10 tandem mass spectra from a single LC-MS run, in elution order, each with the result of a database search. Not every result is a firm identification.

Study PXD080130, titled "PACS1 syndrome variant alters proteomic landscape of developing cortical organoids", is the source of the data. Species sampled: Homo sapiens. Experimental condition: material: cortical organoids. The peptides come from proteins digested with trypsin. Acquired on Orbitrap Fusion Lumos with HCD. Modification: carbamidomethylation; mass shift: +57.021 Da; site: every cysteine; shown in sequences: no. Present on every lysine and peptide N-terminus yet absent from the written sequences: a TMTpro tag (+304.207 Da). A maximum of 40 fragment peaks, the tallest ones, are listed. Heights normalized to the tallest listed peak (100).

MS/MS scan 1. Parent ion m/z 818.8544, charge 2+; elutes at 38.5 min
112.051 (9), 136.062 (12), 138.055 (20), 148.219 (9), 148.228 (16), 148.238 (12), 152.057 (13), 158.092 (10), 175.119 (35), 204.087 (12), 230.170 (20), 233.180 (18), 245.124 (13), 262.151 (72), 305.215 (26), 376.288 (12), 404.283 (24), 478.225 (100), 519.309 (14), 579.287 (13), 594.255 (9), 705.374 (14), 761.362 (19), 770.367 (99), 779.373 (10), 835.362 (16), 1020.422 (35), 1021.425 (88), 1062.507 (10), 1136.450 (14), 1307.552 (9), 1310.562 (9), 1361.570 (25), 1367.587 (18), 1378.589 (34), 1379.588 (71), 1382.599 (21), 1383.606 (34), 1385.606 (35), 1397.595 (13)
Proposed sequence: VDGET[+79.9663]ASDSESR
Confidence in the match: 0.65
Other possibilities: VDGETAS[+79.9663]DSESR 0.30
The peaks do not settle the modification site.
Annotated peaks for the first candidate:
  158.092 y1-NH3
  175.119 y1
  245.124 y2-NH3
  262.151 y2
  305.215 tag ion
  376.288 a1
  404.283 b1
  478.225 y4
  519.309 b2
  705.374 b4
  1020.422 y10-H3PO4

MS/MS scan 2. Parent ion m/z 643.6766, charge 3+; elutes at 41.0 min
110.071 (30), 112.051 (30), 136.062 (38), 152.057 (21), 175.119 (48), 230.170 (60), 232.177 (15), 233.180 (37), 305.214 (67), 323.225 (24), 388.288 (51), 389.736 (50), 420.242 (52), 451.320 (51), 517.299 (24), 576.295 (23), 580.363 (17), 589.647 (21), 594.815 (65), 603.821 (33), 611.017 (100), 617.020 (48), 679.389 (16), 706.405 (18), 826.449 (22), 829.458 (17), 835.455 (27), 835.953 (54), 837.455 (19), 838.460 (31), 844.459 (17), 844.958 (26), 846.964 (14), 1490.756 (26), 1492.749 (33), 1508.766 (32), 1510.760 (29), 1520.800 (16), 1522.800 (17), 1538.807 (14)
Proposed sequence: DSS[+79.9663]GGKEEK
Confidence in the match: 0.65
Other possibilities: DS[+79.9663]SGGKEEK 0.30
The peaks do not settle the modification site.
Annotated peaks for the first candidate:
  305.214 tag ion
  420.242 b1
  451.320 y1
  576.295 b3-H3PO4
  580.363 y2
  611.017 parent-H3PO4^3
  706.405 y8-H3PO4^2
  1492.749 y8-NH3

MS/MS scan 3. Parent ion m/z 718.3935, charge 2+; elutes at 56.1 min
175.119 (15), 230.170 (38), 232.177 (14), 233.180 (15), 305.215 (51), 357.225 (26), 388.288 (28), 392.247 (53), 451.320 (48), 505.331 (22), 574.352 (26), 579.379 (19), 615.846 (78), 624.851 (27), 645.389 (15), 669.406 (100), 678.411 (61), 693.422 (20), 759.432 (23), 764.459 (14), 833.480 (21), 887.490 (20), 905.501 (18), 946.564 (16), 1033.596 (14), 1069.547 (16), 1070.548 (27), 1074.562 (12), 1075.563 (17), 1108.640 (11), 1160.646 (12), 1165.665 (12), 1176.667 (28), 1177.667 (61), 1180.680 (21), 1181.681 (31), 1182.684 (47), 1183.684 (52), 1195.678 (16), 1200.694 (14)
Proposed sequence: SIS[+79.9663]ANQK
Confidence in the match: 0.99
Annotated peaks:
  305.215 tag ion
  392.247 b1
  451.320 y1
  505.331 b2
  574.352 b3-H3PO4
  579.379 y2
  645.389 b4-H3PO4
  669.406 parent-H3PO4^2
  693.422 y3
  759.432 b5-H3PO4
  764.459 y4
  833.480 y5-H3PO4
  887.490 b6-H3PO4
  946.564 y6-H3PO4

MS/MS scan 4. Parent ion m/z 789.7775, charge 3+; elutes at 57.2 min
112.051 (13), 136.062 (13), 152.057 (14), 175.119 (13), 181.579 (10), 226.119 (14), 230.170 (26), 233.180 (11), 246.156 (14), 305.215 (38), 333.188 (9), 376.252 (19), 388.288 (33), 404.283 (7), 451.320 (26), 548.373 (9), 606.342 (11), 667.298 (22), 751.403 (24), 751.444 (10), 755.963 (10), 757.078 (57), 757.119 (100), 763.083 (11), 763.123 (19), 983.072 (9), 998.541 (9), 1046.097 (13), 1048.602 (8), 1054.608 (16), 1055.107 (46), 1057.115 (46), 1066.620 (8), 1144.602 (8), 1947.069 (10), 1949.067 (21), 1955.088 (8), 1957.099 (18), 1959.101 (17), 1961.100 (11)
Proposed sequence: ALS[+79.9663]NSNRDKEIK
Confidence in the match: 0.55
Other possibilities: ALSNS[+79.9663]NRDKEIK 0.35
The peaks do not settle the modification site.
Annotated peaks for the first candidate:
  305.215 tag ion
  376.252 b1
  451.320 y1
  755.963 y7^2
  757.119 parent-H3PO4^3
  1144.602 b8-H3PO4

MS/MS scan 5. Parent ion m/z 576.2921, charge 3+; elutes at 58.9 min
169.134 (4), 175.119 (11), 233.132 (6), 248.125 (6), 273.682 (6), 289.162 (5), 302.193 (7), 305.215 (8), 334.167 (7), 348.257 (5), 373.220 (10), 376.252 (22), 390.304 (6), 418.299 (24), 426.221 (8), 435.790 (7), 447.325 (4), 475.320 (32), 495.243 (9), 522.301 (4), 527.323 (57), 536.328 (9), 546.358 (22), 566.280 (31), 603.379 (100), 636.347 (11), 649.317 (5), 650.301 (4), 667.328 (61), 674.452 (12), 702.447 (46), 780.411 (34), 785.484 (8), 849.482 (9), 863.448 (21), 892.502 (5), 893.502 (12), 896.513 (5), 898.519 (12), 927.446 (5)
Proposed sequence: AVAGVM[+15.9949]ITAS[+79.9663]HNR
Confidence in the match: 0.99
Annotated peaks:
  175.119 y1
  248.125 y4-H3PO4^2
  289.162 y2
  305.215 tag ion
  334.167 y6-H3PO4^2
  348.257 a1
  376.252 b1
  426.221 y3
  447.325 a2
  475.320 b2
  495.243 y4-H3PO4
  546.358 b3
  566.280 y5-H3PO4
  603.379 b4
  667.328 y6-H3PO4
  674.452 a5
  702.447 b5
  780.411 y7-H3PO4
  785.484 b6-CH4SO
  849.482 b6
  927.446 y8-H3PO4

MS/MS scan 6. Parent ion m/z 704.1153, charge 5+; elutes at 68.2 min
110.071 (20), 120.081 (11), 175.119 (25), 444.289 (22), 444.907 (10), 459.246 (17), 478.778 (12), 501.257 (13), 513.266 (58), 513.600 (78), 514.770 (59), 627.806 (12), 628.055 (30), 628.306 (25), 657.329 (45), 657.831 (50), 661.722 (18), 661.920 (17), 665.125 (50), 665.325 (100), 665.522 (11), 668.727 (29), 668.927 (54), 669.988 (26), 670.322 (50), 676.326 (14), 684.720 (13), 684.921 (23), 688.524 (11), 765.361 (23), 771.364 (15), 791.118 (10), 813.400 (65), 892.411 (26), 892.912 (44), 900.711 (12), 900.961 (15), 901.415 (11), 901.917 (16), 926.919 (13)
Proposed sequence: RPPEEDFRHS[+79.9663]PEEDFRQS[+79.9663]PQEHFR
Confidence in the match: 0.90
Annotated peaks:
  110.071 imm H
  120.081 imm F
  175.119 y1
  459.246 y3
  514.770 b6^2
  657.329 y10-H3PO4^2
  657.831 b8-NH3^2
  813.400 y6
  892.411 y14-H3PO4^2
  892.912 y14-H3PO4^2 M+1

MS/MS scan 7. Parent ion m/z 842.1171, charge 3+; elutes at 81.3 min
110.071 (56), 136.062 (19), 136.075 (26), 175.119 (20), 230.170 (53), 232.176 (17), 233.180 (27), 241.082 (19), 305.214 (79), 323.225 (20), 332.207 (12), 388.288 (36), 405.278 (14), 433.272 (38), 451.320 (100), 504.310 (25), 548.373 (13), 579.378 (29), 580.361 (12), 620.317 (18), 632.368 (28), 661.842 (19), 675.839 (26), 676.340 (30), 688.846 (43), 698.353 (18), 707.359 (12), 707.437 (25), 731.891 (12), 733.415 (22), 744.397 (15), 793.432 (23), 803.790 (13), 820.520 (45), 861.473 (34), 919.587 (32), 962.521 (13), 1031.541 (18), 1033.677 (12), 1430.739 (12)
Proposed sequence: QAQTQTS[+79.9663]PEHLVLQQK
Confidence in the match: 0.98
Annotated peaks:
  110.071 imm H
  305.214 tag ion
  405.278 a1
  433.272 b1
  451.320 y1
  504.310 b2
  579.378 y2
  632.368 b3
  707.437 y3
  733.415 b4
  820.520 y4
  861.473 b5
  919.587 y5
  962.521 b6
  1031.541 b7-H3PO4

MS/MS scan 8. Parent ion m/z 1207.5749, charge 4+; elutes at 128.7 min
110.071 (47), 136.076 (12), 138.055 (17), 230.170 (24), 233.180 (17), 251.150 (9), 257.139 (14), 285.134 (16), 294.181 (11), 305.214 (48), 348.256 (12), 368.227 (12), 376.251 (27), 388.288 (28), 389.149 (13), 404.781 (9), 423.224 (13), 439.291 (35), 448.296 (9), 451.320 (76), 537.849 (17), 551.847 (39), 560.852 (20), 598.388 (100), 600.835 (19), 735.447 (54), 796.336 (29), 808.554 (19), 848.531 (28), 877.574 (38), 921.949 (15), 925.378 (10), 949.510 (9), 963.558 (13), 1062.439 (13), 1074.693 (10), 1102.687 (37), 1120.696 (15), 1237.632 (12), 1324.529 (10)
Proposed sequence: AKS[+79.9663]PQPPVEEEDEHFDDTVVCLDTYNCDLHFK
Confidence in the match: 0.90
Annotated peaks:
  110.071 imm H
  136.076 imm Y
  251.150 internal LH
  257.139 internal HF-CO
  285.134 internal HF
  294.181 internal PPV
  305.214 tag ion
  348.256 a1
  368.227 y3^2
  376.251 b1
  389.149 internal CLD
  404.781 b2^2
  423.224 internal PPVE
  439.291 b3-H3PO4^2
  451.320 y1
  551.847 b5-H3PO4^2
  598.388 y2
  600.835 b5^2
  735.447 y3
  808.554 b2
  848.531 y4
  877.574 b3-H3PO4
  949.510 b12-H3PO4^2
  963.558 y5
  1102.687 b5-H3PO4
  1237.632 y7

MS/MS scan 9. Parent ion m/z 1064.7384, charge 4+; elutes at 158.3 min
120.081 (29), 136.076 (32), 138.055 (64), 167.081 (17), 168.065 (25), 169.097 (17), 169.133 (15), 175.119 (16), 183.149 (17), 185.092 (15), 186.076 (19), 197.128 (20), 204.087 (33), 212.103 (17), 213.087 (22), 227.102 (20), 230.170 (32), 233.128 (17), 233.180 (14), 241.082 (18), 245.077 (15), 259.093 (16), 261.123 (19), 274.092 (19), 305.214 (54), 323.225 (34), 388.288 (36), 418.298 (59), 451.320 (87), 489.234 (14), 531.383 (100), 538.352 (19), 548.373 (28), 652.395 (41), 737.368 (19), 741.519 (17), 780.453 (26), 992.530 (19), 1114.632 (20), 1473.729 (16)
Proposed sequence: LIPLDEECSM[+15.9949]DETPYVETLEPGGSGGS[+79.9663]PDGAGGSK
Confidence in the match: 0.70
Other possibilities: LIPLDEECSM[+15.9949]DETPYVETLEPGGS[+79.9663]GGSPDGAGGSK 0.15; anything else 0.15
The peaks do not settle the modification site.
Annotated peaks for the first candidate:
  136.076 imm Y
  185.092 internal PD-CO
  212.103 internal PGG
  213.087 internal PD
  227.102 internal EP
  233.128 internal PY-CO
  241.082 internal EE-H2O
  245.077 internal DE
  259.093 internal EE
  261.123 internal PY
  305.214 tag ion
  418.298 b1
  451.320 y1
  489.234 internal PYVE
  531.383 b2
  538.352 y2
  652.395 y4
  737.368 y15-H3PO4^2
  741.519 b4
  780.453 y6
  992.530 y8
  1114.632 b7
  1473.729 y15-H3PO4

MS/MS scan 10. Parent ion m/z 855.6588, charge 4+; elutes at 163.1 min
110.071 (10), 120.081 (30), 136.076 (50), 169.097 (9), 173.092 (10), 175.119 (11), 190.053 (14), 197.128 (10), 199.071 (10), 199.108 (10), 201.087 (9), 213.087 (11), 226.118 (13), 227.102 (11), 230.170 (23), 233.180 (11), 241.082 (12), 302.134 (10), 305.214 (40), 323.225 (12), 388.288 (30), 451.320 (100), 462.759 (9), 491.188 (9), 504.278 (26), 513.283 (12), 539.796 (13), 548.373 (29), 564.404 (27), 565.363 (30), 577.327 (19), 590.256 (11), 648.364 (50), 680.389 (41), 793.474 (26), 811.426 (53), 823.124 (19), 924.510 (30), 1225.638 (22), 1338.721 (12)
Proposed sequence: TGNAYLTAELST[+79.9663]PDGS[+79.9663]VADGEILDNK
Confidence in the match: 0.45
Other possibilities: TGNAYLTAELS[+79.9663]T[+79.9663]PDGSVADGEILDNK 0.30; TGNAYLTAELS[+79.9663]TPDGS[+79.9663]VADGEILDNK 0.10
The peaks do not settle the modification site.
Annotated peaks for the first candidate:
  136.076 imm Y
  173.092 internal TA
  201.087 internal AE
  213.087 internal PD
  302.134 internal TAE
  305.214 tag ion
  451.320 y1
  565.363 y2
  577.327 b3
  648.364 b4
  680.389 y3
  793.474 y4
  811.426 b5
  924.510 b6
  1225.638 b9
  1338.721 b10